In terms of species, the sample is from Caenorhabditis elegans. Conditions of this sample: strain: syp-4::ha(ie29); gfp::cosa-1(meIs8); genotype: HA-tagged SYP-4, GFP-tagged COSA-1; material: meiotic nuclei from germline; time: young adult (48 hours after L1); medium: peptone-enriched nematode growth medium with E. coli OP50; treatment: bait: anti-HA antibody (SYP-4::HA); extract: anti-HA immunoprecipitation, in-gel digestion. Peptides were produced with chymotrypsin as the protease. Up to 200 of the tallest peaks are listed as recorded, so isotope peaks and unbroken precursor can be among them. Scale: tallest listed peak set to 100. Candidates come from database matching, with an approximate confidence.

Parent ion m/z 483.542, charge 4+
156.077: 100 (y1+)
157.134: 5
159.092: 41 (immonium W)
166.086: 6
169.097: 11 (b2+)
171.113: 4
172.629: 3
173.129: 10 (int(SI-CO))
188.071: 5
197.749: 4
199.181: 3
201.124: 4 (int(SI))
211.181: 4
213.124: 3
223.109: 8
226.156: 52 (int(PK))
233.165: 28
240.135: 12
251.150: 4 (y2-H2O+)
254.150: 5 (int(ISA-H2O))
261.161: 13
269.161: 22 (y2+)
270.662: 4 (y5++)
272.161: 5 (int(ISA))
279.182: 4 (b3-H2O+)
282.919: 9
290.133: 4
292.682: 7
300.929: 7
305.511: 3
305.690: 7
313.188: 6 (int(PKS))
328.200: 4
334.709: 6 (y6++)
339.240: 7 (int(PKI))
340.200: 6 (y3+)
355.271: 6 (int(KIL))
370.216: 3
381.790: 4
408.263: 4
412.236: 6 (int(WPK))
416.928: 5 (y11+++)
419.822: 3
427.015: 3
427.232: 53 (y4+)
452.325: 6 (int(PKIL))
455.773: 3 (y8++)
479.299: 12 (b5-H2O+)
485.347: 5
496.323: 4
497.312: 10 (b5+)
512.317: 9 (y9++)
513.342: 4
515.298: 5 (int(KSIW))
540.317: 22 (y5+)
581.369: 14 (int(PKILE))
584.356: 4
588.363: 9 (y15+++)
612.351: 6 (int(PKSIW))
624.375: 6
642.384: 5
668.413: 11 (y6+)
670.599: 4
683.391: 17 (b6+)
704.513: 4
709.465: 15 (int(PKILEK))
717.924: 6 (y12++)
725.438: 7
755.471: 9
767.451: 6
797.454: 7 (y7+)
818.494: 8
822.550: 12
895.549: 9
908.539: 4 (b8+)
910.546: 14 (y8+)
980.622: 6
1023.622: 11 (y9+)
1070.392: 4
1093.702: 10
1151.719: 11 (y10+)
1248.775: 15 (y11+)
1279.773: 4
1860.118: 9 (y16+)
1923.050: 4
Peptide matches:
1. APKSIWPKILEKISAIH [0.99]
Formula: C92H151N23O22
Protein: Multifunctional fusion protein (alh-6, G5EC31)
Organism: Caenorhabditis elegans
Measured neutral mass: 1930.139 Da
Cleavage: one end was not made by the enzyme